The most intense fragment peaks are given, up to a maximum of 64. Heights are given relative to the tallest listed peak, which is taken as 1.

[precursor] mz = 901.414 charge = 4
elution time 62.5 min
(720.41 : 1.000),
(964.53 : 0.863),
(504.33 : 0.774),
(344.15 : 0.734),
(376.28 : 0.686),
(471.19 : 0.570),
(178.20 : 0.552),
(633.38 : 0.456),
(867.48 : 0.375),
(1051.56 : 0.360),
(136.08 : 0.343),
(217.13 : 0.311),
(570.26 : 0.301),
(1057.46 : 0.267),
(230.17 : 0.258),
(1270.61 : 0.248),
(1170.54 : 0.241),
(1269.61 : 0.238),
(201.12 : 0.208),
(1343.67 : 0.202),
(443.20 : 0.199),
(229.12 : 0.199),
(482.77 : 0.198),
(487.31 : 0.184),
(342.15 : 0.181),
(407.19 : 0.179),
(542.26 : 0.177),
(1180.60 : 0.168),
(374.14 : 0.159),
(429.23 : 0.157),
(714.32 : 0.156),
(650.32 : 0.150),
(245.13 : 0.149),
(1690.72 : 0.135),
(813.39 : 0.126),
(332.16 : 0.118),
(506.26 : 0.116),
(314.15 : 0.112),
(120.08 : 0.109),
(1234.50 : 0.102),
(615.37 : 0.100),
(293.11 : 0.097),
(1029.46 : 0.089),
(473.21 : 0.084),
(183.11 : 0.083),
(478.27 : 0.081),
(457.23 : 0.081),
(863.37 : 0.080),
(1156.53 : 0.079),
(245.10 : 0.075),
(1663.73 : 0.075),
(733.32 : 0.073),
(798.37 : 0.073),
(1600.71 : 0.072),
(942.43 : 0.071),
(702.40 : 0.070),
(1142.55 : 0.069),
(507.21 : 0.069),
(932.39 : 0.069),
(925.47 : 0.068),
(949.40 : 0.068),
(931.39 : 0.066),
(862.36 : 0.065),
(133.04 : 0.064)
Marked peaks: y1 (376.28), y2 (504.33), y3 (633.38), y4 (720.41), y5 (867.48), y6 (964.53), y6^2+ (482.77), y7 (1051.56), y8 (1180.60), y9 (1343.67), b2 (229.12), b3 (344.15), b4 (457.23), b9 (1057.46), b10 (1170.54), b11 (1269.61), b14 (1690.72), y2-NH3 (487.31), y3-H2O (615.37), y4-H2O (702.40), a2 (201.12), a4 (429.23), a9 (1029.46), a10 (1142.55), internal-PF-CO (217.13), internal-PM(ox) (245.10), internal-PF (245.13), internal-YE (293.11), internal-SPF-H2O (314.15), internal-SPF (332.16), internal-PPM(ox) (342.15), internal-PM(ox)E (374.14), internal-PPM(ox)E (471.19), internal-PM(ox)EV (473.21), internal-DDIY (507.21), internal-PPM(ox)EV (570.26), internal-PPM(ox)EVY (733.32), immonium F (120.08), immonium C(cam) (133.04), immonium Y (136.08), whole tag (230.17), b11 M+1 (1270.61)
Proposed sequence: IDDIYGDQHLVC(cam)TC(cam)PPM(ox)EVYESPFSEQK(tmt) - fairly confident, 90%
Elemental formula: C154[13C]4H237N36[15N]O53S3 | Explained intensity: 81% | Backbone bonds with an ion: 16 of 27 | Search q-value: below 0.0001 | Residues the ladder does not order: I1-D2, Y5-H9, C12-C14, P15-V19

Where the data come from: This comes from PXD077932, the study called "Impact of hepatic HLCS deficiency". The sample was taken from Mus musculus. Conditions of this sample: run type: fraction series; material: liver; genotype: Hlcs floxed; time: 24 h fasted; tmt mix: eGFP-injected control and iCre-injected Hlcs liver knockout; fraction: 22. Protease used: trypsin. These are HCD spectra acquired on Orbitrap Fusion Lumos.